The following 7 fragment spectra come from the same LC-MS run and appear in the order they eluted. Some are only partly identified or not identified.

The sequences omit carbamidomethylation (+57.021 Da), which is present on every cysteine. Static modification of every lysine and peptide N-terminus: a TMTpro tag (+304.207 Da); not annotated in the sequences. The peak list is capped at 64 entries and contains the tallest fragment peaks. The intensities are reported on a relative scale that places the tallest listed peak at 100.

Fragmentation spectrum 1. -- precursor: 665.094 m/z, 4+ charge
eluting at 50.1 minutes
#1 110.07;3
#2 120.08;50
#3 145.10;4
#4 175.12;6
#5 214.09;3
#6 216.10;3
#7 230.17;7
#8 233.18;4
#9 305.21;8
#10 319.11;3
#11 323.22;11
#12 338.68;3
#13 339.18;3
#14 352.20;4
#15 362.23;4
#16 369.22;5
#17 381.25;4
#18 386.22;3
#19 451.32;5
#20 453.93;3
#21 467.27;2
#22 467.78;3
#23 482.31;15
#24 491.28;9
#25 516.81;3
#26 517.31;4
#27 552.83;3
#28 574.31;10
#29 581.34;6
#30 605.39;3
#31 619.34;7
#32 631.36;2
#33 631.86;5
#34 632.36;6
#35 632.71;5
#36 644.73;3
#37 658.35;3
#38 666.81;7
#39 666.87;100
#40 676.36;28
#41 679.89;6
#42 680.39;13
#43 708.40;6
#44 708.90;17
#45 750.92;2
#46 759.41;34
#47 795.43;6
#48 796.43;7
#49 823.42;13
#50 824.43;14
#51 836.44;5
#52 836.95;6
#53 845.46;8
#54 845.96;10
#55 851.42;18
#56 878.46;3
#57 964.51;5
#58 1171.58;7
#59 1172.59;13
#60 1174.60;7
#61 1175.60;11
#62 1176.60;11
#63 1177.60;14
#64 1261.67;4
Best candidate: GEQGFM(+15.99)GNTGPTGAVGDRGPK [very high, 99%]
Annotated peaks:
451.32: y1
605.39: y3
381.25: y4^2
467.27: y6^2
516.81: y7^2
631.36: y10^2
679.89: y11^2
708.40: y12^2
362.23: b1
491.28: b2
619.34: b3
676.36: b4
823.42: b5
658.35: b4-H2O
795.43: a5
319.11: int M(+15.99)GN
120.08: immonium F
305.21: cleaved tag
467.78: y6^2+i
517.31: y7^2+i

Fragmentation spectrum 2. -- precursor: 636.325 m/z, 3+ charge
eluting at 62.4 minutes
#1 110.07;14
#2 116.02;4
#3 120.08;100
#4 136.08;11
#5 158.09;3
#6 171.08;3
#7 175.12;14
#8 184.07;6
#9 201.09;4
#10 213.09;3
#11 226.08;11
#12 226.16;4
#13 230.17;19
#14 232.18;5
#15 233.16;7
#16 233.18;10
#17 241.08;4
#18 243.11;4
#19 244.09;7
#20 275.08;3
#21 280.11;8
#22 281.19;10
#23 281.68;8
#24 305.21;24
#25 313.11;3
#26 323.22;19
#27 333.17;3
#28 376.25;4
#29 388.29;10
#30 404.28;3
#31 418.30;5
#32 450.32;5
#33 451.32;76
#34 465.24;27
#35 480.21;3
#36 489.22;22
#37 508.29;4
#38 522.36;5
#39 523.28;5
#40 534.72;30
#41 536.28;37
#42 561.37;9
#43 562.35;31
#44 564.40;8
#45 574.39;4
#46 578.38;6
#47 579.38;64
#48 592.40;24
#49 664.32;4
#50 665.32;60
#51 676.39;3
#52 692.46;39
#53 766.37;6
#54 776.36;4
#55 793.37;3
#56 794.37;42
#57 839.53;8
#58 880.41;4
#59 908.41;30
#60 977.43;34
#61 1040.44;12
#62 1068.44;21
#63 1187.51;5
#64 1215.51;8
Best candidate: CAEENCFIQK [very high, 99%]
Annotated peaks:
451.32: y1
226.16: y1^2
579.38: y2
692.46: y3
839.53: y4
465.24: b1
536.28: b2
665.32: b3
794.37: b4
908.41: b5
1068.44: b6
1215.51: b7
561.37: y2-H2O
562.35: y2-NH3
281.68: y2-NH3^2
776.36: b4-H2O
508.29: a2
766.37: a4
880.41: a5
1040.44: a6
1187.51: a7
201.09: int AE
226.08: int EN-H2O
244.09: int EN
275.08: int NC
120.08: immonium F
305.21: cleaved tag

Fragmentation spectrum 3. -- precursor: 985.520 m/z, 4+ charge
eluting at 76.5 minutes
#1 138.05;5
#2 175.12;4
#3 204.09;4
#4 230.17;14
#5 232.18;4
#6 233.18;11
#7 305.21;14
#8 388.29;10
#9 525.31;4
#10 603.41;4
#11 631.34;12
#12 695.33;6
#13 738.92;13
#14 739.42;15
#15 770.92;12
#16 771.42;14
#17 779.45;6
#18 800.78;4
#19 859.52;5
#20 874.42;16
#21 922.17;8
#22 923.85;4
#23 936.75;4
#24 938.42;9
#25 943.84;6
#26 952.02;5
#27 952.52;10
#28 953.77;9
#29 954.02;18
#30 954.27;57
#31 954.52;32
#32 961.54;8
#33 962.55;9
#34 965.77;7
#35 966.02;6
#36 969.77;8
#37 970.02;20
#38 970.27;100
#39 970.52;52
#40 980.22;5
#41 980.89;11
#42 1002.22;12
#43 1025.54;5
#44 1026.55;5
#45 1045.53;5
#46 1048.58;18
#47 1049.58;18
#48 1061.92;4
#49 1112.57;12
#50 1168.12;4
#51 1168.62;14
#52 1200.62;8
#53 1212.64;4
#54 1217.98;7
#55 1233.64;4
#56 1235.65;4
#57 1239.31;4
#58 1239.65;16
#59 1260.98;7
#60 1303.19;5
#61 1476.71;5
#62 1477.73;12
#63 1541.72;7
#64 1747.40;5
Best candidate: GM(+15.99)ADQDGLKPTIDKPSEDSPPLEM(+15.99)LGPR [low, 60%]
Annotated peaks:
175.12: y1
1025.54: y9
1112.57: y10
695.33: b4
938.42: b6
770.92: b9^2
525.31: y5-CH4SO
961.54: y9-CH4SO
1048.58: y10-CH4SO
631.34: b4-CH4SO
874.42: b6-CH4SO
305.21: cleaved tag
771.42: b9^2+i
962.55: y9-CH4SO+i
1026.55: y9+i
1049.58: y10-CH4SO+i

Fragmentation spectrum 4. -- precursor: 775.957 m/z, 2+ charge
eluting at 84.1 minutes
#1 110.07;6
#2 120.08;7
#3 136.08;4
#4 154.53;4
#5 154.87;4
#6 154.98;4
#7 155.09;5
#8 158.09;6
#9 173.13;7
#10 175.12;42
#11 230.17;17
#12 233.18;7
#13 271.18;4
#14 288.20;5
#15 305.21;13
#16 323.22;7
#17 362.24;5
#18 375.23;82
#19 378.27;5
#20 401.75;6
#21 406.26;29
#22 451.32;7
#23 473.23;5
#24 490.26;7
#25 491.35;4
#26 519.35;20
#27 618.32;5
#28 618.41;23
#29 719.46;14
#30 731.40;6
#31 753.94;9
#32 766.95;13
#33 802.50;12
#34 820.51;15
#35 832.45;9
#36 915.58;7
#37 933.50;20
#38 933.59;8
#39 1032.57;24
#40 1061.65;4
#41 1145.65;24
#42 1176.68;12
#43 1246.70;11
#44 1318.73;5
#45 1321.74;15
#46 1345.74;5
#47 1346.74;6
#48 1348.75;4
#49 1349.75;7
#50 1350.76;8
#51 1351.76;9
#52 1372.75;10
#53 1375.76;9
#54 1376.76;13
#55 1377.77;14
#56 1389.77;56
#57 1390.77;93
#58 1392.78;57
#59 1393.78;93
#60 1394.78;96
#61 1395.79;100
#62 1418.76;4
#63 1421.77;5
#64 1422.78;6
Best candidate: TIVTTLQDSIR [very high, 99%]
Annotated peaks:
175.12: y1
288.20: y2
375.23: y3
490.26: y4
618.32: y5
731.40: y6
832.45: y7
933.50: y8
1032.57: y9
1145.65: y10
406.26: b1
519.35: b2
618.41: b3
719.46: b4
820.51: b5
933.59: b6
1061.65: b7
1176.68: b8
158.09: y1-NH3
271.18: y2-NH3
473.23: y4-NH3
802.50: b5-H2O
915.58: b6-H2O
378.27: a1
491.35: a2
766.95: p-H2O^2
305.21: cleaved tag

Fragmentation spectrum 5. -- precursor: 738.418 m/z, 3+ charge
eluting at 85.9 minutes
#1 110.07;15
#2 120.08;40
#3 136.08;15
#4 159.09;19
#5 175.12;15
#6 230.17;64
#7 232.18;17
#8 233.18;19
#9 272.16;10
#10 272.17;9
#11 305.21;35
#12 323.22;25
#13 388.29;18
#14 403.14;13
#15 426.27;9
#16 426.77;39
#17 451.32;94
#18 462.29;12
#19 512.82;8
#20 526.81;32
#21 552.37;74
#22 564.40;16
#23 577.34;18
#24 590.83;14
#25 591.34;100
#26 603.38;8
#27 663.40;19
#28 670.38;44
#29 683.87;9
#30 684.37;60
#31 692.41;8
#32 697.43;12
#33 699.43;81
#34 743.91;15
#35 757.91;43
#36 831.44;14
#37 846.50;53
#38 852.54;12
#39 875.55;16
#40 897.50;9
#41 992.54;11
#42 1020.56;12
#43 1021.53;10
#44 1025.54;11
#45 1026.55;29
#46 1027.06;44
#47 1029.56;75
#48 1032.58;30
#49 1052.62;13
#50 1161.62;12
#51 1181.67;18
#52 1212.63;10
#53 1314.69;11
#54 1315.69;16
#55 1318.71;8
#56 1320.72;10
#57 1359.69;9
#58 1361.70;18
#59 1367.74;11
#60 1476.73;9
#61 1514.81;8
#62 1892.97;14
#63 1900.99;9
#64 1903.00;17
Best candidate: KDAEEWFFTK [very high, 99%]
Annotated peaks:
451.32: y1
552.37: y2
699.43: y3
846.50: y4
1032.58: y5
1161.62: y6
1361.70: y8
1476.73: y9
852.54: b2
426.77: b2^2
462.29: b3^2
1052.62: b4
526.81: b4^2
1181.67: b5
591.34: b5^2
1367.74: b6
684.37: b6^2
1514.81: b7
757.91: b7^2
831.44: b8^2
120.08: immonium F
159.09: immonium W
305.21: cleaved tag

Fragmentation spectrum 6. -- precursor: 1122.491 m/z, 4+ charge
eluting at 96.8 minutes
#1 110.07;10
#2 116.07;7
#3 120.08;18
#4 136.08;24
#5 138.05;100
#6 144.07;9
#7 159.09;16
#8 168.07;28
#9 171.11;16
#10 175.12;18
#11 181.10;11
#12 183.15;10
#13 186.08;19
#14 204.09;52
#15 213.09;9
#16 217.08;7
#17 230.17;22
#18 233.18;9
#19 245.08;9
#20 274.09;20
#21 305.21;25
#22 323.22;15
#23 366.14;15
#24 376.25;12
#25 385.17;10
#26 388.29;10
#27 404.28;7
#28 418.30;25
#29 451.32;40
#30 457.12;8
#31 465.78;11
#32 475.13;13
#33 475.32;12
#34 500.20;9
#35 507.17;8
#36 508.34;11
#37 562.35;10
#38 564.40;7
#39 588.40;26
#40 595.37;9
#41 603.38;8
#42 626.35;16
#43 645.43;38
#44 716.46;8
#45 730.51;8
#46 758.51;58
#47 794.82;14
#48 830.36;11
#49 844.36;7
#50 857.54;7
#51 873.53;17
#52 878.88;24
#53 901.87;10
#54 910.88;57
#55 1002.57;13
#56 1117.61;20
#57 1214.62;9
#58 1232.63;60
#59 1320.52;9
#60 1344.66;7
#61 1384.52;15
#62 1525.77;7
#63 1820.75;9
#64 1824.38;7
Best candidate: LGLGIDEDDPTADDTSAAVTEEM(+15.99)PPLEGDDDTSRM(+15.99)EEVD [high, 90%]
Annotated peaks:
1384.52: y12
1820.75: y16
910.88: y16^2
418.30: b1
475.32: b2
588.40: b3
645.43: b4
758.51: b5
873.53: b6
1002.57: b7
1117.61: b8
1232.63: b9
1320.52: y12-CH4SO
878.88: y16-CH4SO^2
901.87: y16-H2O^2
1214.62: b9-H2O
730.51: a5
385.17: int DPTA
475.13: int DEDD
500.20: int PTADD
507.17: int TEEM(+15.99)
305.21: cleaved tag

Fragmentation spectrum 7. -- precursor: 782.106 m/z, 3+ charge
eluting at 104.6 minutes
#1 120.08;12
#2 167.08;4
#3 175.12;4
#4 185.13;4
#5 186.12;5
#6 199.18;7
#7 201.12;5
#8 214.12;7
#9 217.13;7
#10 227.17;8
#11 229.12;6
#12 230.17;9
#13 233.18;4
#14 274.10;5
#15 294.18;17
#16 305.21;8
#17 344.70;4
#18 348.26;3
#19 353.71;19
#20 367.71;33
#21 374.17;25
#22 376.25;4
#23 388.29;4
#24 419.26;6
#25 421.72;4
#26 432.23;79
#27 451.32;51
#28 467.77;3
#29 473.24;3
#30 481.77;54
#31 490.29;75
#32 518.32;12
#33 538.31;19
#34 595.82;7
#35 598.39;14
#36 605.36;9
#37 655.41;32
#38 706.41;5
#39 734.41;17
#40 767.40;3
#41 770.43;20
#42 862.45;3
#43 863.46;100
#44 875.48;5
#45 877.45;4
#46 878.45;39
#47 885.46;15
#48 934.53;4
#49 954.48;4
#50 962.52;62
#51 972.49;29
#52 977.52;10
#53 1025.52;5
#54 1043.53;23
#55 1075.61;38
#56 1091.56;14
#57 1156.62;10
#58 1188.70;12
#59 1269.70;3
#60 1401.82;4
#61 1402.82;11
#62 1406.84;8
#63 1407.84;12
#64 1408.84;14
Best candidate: GQPFEVLIIASDDGFK [very high, 99%]
Annotated peaks:
451.32: y1
598.39: y2
655.41: y3
770.43: y4
885.46: y5
972.49: y6
1043.53: y7
1156.62: y8
1269.70: y9
490.29: b2
734.41: b4
863.46: b5
962.52: b6
1075.61: b7
1188.70: b8
954.48: y6-H2O
1025.52: y7-H2O
934.53: a6
185.13: int IA
199.18: int LI-CO
201.12: int EV-CO
227.17: int LI
229.12: int EV
274.10: int ASD
374.17: int PFE
473.24: int PFEV
120.08: immonium F
305.21: cleaved tag

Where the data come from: The specimen is from Homo sapiens. Protease for the digest: trypsin. Spectra were recorded on Orbitrap Exploris 480 using HCD fragmentation.